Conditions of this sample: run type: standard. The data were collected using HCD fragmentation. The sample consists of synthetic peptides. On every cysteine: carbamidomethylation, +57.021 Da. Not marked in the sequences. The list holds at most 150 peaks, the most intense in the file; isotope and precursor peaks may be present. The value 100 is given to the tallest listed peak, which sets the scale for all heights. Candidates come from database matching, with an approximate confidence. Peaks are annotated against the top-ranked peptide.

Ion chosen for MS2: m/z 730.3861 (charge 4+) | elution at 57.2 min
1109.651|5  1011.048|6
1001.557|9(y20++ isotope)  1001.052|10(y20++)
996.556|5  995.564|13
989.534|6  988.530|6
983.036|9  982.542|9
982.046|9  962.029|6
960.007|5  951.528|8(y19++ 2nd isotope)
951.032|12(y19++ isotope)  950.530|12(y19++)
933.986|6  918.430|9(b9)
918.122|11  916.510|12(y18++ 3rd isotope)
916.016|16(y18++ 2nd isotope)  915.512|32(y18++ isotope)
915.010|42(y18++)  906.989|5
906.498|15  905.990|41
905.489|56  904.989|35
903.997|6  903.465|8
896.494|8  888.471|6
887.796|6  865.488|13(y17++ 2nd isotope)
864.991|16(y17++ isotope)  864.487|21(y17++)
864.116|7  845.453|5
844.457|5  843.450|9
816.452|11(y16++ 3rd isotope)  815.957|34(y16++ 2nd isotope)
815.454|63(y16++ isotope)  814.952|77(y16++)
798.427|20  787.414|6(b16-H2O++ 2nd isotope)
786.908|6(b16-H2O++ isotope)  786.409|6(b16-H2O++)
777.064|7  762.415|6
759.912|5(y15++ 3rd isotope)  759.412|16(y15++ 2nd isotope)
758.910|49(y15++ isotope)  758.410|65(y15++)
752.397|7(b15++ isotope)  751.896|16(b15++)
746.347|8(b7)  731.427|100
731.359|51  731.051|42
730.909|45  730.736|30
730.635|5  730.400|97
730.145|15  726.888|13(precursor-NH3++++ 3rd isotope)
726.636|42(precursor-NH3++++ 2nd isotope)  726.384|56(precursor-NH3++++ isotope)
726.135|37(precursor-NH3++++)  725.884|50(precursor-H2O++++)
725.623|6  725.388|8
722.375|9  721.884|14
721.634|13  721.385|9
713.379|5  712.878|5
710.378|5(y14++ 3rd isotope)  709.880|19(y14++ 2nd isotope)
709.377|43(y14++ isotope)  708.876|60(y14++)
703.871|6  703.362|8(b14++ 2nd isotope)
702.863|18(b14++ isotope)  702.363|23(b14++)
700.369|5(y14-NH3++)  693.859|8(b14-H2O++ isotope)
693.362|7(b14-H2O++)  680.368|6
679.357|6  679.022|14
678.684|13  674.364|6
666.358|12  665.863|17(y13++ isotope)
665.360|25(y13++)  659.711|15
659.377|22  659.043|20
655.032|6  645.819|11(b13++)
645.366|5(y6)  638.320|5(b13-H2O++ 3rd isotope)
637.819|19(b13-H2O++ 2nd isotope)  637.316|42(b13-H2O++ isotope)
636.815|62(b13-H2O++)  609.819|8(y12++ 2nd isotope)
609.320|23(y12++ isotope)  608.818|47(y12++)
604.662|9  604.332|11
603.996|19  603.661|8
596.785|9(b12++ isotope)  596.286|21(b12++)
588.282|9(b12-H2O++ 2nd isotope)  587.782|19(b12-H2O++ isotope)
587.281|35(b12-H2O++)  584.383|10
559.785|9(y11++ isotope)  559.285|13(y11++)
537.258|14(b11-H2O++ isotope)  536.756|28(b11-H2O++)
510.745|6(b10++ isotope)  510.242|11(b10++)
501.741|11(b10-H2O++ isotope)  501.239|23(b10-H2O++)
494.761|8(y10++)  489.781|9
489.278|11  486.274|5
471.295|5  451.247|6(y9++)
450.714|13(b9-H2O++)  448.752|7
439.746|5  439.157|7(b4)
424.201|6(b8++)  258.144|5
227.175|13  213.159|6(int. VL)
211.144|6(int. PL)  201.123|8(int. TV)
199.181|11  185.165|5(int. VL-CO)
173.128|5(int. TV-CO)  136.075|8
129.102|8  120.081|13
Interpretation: DHGEPPLTATATVLVSLVESGQAPKASSR [99%]
PTMs: none | Calculated monoisotopic mass: 2917.5145 Da | Mass error: +0.3 ppm | Share of listed intensity explained: 58% | Bonds covered: 16 of 28 | Measured neutral mass: 2917.515 Da | Residues the ladder does not order: D1-E4, P5-L7, G21-A23, P24-R29